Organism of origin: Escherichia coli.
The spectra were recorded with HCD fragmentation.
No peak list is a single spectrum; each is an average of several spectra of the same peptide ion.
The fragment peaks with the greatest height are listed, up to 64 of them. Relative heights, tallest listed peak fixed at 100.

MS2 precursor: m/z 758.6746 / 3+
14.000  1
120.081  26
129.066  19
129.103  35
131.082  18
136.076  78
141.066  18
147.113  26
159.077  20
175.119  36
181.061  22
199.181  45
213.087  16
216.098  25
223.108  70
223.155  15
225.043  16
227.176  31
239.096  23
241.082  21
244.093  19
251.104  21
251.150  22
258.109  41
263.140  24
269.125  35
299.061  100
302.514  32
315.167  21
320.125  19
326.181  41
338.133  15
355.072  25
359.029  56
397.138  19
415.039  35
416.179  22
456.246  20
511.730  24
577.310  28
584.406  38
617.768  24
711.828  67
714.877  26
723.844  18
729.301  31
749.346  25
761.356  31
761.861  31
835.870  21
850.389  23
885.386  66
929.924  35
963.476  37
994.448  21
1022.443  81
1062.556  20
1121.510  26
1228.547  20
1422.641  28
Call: ASQESSYVTAEVHGVC[Carbamidomethyl]GGEHLG
Confidence: 0.99
Modified residues: carbamidomethylation on C16
Elemental formula: C94H144N28O36S
Monoisotopic mass: 2273.0019 Da
Cleavages seen: 11 of 21
Species: Escherichia coli
Stretches of unproven order: A1-S2, S5-Y7, T9-E11, C16-E19, H20-G22
Fragment matches: 131.082 (a2) | 136.076 (immonium Y) | 141.066 (b2-H2O) | 159.077 (b2) | 244.093 (internal-GGE) | 269.125 (b3-H2O) | 320.125 (internal-SSY-H2O) | 326.181 (y3) | 338.133 (internal-SSY) | 416.179 (b4) | 511.730 (y10²⁺) | 711.828 (y14²⁺) | 723.844 (b14²⁺) | 729.301 (y7) | 761.356 (y15²⁺) | 761.861 (y15²⁺ iso1) | 885.386 (y9) | 929.924 (y18²⁺) | 994.448 (y19²⁺) | 1022.443 (y10) | 1121.510 (y11) | 1422.641 (y14)